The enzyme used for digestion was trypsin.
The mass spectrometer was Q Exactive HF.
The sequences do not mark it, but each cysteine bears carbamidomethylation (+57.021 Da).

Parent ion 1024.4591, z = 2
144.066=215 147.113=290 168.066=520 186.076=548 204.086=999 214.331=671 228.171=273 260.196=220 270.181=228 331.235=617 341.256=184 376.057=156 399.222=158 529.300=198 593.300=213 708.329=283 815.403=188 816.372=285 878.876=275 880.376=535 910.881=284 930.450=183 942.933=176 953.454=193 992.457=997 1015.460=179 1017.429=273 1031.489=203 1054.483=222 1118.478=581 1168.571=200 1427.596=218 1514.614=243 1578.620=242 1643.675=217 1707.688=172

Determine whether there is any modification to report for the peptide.
Yes, the peptide has deamidation on Q6 and oxidation on M14.

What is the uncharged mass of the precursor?
The expression (m/z − 1.00728) × 2 evaluates to 2046.904 Da.

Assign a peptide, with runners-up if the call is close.
VKLESQ(deam)EDTHGDDM(ox)DALK [0.95]

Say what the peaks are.
y1 at 147.113; b2 at 228.171; y2 at 260.196; y3 at 331.235; b3 at 341.256; y5-CH4SO at 529.300; y5 at 593.300; y6 at 708.329; b7 at 815.403; y8-CH4SO at 816.372; y16-CH4SO++ at 878.876; y8 at 880.376; y16++ at 910.881; b8 at 930.450; p-CH4SO++ at 992.457; p-H2O++ at 1015.460; y9 at 1017.429; b9 at 1031.489; y10-CH4SO at 1054.483; y10 at 1118.478; b10 at 1168.571; y13-CH4SO at 1427.596; y14 at 1578.620; y15-CH4SO at 1643.675; y15 at 1707.688

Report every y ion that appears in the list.
y1, y2, y3, y5, y6, y8, y9, y10, y14, y15 and y16.